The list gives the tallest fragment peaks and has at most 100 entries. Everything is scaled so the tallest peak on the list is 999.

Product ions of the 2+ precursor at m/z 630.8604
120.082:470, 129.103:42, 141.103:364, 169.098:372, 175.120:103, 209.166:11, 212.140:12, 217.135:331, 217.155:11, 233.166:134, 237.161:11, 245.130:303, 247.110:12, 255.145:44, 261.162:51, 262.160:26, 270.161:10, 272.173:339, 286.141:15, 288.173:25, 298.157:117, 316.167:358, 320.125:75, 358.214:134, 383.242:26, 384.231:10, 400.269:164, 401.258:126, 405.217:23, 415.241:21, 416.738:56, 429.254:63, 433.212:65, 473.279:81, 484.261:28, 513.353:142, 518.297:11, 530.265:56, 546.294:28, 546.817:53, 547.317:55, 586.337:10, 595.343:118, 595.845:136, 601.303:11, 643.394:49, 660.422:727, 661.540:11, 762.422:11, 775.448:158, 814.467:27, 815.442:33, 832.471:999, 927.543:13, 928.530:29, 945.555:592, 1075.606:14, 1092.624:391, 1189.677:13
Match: APFLGDFLKPR - 99%
Modifications: none
Formula: C61H93N15O14
Precursor mass error: +2.9 ppm
Share of listed intensity explained: 96%
From protein: Small RNA 2'-O-methyltransferase (HENMT1, Q5T8I9)
Organism: Homo sapiens
Order not fixed by the main ion series: none
Fragment ions:
832.471  y_7
660.422  y_5
945.555  y_8
120.082  F immonium
1092.624  y_9
169.098  b_2
141.103  a_2
316.167  b_3
272.173  y_2
217.135  int(PF-CO)
245.130  int(PF)
400.269  y_3
775.448  y_6
513.353  y_4
595.845  y_10++ 13C
233.166  int(FL-CO)
358.214  int(PFL)
401.258  a_4
595.343  y_10++
298.157  b_3-H2O
175.120  y_1
473.279  y_8++
320.125  int(GDF)
433.212  int(FLGD)
429.254  b_4
416.738  y_7++
530.265  int(PFLGD)
547.317  y_9++ 13C
546.817  y_9++
261.162  int(FL)
643.394  y_5-NH3
255.145  y_2-NH3
815.442  y_7-NH3
928.530  y_8-NH3
814.467  y_7-H2O
383.242  y_3-NH3
288.173  a_3
286.141  int(LGD)
1075.606  y_9-NH3
1189.677  y_10
927.543  y_8-H2O
601.303  b_6
586.337  y_10-H2O++

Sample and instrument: The sample under study is from Homo sapiens. Which fragmentation method? HCD.